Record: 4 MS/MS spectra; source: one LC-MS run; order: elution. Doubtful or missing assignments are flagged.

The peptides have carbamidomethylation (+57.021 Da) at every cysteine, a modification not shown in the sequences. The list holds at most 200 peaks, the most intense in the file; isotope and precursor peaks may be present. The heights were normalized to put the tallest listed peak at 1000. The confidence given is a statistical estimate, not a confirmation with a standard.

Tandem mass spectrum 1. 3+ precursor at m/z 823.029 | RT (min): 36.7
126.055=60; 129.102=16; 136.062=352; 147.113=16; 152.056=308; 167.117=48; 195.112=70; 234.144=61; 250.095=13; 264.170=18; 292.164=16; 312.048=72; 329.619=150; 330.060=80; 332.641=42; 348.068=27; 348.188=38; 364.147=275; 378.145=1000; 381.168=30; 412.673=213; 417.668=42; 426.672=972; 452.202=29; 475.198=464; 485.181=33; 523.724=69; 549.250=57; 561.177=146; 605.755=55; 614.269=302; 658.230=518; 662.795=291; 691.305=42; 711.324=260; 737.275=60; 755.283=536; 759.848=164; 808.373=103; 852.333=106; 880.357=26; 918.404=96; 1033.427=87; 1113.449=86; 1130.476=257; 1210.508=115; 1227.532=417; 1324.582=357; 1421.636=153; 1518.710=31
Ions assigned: 147.113 = y1, 234.144 = y2, 348.188 = y3, 691.305 = y6, 1033.427 = y9, 1130.476 = y10, 1227.532 = y11, 614.269 = y11 2+, 1324.582 = y12, 662.795 = y12 2+, 1421.636 = y13, 711.324 = y13 2+, 759.848 = y14 2+, 808.373 = y15 2+, 561.177 = b5, 658.230 = b6, 755.283 = b7, 852.333 = b8, 129.102 = y1-H2O, 1113.449 = y10-NH3, 1210.508 = y11-NH3, 605.755 = y11-NH3 2+, 737.275 = b7-H2O, 167.117 = internal PP-CO, 195.112 = internal PP, 292.164 = internal PPP
Shortlist:
1. MGPDCPPPPPPPPPNNNN[Deamidated]NNNSK: 25%
2. MGPDCPPPPPPPPPNNNNNN[Deamidated]NSK: 25%
3. MGPDCPPPPPPPPPNNNNN[Deamidated]NNSK: 20%
4. MGPDCPPPPPPPPPN[Deamidated]NNNNNNSK: 15%

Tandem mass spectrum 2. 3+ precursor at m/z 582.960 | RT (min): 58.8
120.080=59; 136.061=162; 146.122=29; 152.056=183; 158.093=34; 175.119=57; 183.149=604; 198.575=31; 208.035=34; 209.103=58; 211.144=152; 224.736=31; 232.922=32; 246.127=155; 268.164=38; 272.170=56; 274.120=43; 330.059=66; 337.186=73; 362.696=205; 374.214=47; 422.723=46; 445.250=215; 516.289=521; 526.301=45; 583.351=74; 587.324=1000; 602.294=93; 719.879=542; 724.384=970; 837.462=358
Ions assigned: 175.119 = y1, 374.214 = y4, 445.250 = y5, 516.289 = y6, 587.324 = y7, 724.384 = y8, 362.696 = y8 2+, 837.462 = y9, 526.301 = y11 2+, 211.144 = b2, 268.164 = b3, 158.093 = y1-NH3, 719.879 = y16-H3PO4 2+, 337.186 = b4-H3PO4, 183.149 = a2, 209.103 = internal HA, 120.080 = imm(F)
Shortlist:
1. PLGS[Phospho]GGFTLLHAAAAAGR: 95%
PTMs: phosphorylation on S4
Elemental formula: C74H120N23O24P
Cleavages seen: 10 of 17

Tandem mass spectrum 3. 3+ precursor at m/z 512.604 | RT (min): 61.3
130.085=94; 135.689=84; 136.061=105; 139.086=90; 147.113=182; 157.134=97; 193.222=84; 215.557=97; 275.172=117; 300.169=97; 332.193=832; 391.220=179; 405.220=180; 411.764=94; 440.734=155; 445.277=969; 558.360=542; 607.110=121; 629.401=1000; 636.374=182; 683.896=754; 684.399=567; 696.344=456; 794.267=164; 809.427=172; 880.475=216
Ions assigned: 147.113 = y1, 275.172 = y3, 332.193 = y4, 445.277 = y5, 558.360 = y6, 629.401 = y7, 636.374 = y12 2+, 130.085 = y1-NH3, 696.344 = b6-H3PO4, 809.427 = b7-H3PO4, 405.220 = b7-H3PO4 2+, 440.734 = b8-H3PO4 2+
Shortlist:
1. S[Phospho]PERPFLAILGGAK: 99%
PTMs: phosphorylation on S1
Elemental formula: C67H111N18O21P
Cleavages seen: 7 of 13

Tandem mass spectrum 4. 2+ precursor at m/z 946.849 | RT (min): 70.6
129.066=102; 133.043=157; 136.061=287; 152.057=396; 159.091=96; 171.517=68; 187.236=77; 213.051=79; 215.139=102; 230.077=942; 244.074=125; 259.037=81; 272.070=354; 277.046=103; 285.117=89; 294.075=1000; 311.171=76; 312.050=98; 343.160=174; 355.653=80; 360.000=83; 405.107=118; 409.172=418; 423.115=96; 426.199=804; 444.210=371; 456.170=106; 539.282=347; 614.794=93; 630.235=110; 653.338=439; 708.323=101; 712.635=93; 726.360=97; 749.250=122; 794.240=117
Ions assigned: 294.075 = y2, 423.115 = y3, 230.077 = b2, 343.160 = b3, 444.210 = b4, 405.107 = y3-H2O, 749.250 = y7-H3PO4, 213.051 = b2-NH3, 426.199 = b4-H2O, 539.282 = b5-H2O, 129.066 = internal AG, 215.139 = internal LT, 133.043 = imm(C(cam)), 159.091 = imm(W)
Shortlist:
1. DNLTLWTSDS[Phospho]AGEECD: 55%
2. DNLTLWTS[Phospho]DSAGEECD: 20%
3. DNLTLWT[Phospho]SDSAGEECD: 15%

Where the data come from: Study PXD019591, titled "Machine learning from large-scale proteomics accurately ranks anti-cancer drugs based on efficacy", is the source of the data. The material is from Homo sapiens. Recorded for this sample: material: cancer cell line. The proteins were cleaved with trypsin. Mass spectrometer used: Q Exactive Plus.